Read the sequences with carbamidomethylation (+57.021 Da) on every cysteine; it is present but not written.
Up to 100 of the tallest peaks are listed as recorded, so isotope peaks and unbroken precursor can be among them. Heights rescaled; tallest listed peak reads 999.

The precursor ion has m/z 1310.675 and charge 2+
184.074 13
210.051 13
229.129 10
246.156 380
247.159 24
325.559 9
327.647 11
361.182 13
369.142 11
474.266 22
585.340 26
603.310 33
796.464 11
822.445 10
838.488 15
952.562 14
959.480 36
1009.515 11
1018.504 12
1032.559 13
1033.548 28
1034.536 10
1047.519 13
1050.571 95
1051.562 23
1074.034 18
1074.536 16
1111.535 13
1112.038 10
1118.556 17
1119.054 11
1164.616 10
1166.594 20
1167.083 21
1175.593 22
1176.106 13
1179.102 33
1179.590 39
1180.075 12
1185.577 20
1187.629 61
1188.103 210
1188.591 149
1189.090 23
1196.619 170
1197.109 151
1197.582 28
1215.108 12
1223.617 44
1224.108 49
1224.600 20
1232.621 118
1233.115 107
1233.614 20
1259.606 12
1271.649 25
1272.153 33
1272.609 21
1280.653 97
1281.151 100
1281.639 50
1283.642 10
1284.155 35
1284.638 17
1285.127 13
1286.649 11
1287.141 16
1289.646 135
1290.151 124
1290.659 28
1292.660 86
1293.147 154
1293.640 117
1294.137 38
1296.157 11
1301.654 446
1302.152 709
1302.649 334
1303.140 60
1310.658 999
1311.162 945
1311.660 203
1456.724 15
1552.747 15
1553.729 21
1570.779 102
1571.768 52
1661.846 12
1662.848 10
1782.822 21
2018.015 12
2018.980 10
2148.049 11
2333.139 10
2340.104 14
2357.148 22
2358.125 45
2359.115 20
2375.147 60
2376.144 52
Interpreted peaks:
- y2-17, 229.129
- y2, 246.156
- y2+i, 247.159
- y3, 361.182
- y4, 474.266
- b5, 585.340
- y5, 603.310
- b7, 838.488
- y8, 959.480
- b18^2, 1009.515
- y18^2, 1018.504
- b9-18, 1032.559
- b9-17, 1033.548
- b9, 1050.571
- b19^2, 1074.034
- b19^2+i, 1074.536
- b10, 1164.616
- b21-18^2, 1179.102
- y10, 1185.577
- y21-18^2, 1187.629
- b21^2, 1188.103
- y21^2, 1196.619
- b22^2, 1223.617
- b22^2+i, 1224.108
- b22^2+2i, 1224.600
- y11, 1272.609
- precursor-18^2, 1301.654
- precursor-18^2+i, 1302.152
- precursor-18^2+2i, 1302.649
- precursor-18^2+3i, 1303.140
- y13, 1456.724
- y14-18, 1552.747
- y14-17, 1553.729
- y14, 1570.779
- b15, 1661.846
- b15+i, 1662.848
- y16, 1782.822
- b18, 2018.015
- y18-17, 2018.980
- b21-18, 2357.148
- b21-17, 2358.125
- b21-17+i, 2359.115
- b21, 2375.147
- b21+i, 2376.144
Assignment: LDSLRPRPDNALSPEVQEEIDAR (secure, 99%)
Modifications: none; Formula: C110H182N34O40; Calculated mass: 2619.3253 Da; Matched intensity: 44%; Bonds covered: 13 of 22; Protein match: Cytochrome c oxidase polypeptide VIIc (CELE_F29B9.11, Q9GYI1); Residues: 60-82; Protein's organism: Caenorhabditis elegans; Observed mass: 2619.335 Da; Residues whose order the peaks leave open: L1-D2, S3-R5, P6-R7, P8-D9, A11-L12, P14-E15, V16-E18

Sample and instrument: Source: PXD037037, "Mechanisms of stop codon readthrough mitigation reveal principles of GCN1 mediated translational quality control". Species listed for the study: Caenorhabditis elegans and Homo sapiens. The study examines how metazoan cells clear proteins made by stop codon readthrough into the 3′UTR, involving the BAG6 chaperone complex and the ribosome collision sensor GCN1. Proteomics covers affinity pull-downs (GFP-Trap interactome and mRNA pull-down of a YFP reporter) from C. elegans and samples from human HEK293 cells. Enzyme: trypsin. The instrument was Q Exactive HF, and the fragmentation method was HCD.